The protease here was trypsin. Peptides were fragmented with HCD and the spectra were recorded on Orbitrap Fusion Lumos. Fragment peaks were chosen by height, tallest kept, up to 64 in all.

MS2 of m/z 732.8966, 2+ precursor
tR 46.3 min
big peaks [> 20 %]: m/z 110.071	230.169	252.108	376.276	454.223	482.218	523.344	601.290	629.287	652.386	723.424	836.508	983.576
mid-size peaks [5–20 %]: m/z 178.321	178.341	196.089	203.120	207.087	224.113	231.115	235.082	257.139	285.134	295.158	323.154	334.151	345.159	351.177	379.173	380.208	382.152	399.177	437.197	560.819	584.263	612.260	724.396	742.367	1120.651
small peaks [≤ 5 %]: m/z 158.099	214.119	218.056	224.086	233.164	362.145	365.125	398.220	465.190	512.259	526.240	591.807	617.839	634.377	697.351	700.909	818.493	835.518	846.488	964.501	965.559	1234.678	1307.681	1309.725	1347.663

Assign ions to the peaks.
m/z 110.071: Imm-H
m/z 203.120: a2
m/z 214.119: int VN
m/z 224.113: int NH-CO
m/z 230.169: cleaved tag
m/z 231.115: b2
m/z 252.108: int NH
m/z 257.139: int HF-CO
m/z 285.134: int HF
m/z 345.159: b3
m/z 351.177: int VNH
m/z 376.276: y1
m/z 398.220: int HFI
m/z 399.177: int NHF
m/z 454.223: a4
m/z 465.190: b4-NH3
m/z 482.218: b4
m/z 512.259: int NHFI
m/z 523.344: y2
m/z 560.819: y7++
m/z 601.290: a5
m/z 612.260: b5-NH3
m/z 617.839: y8++
m/z 629.287: b5
m/z 634.377: y3-H2O
m/z 652.386: y3
m/z 723.424: y4
m/z 742.367: b6
m/z 818.493: y5-H2O
m/z 836.508: y5
m/z 965.559: y6-H2O
m/z 983.576: y6
m/z 1234.678: y8

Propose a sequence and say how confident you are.
MVNHFIAEFK(+229.16), high, 99%

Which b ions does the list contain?
b2, b3, b4, b5 and b6.

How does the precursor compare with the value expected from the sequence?
Error -0.8 ppm vs. calculated m/z 732.8972.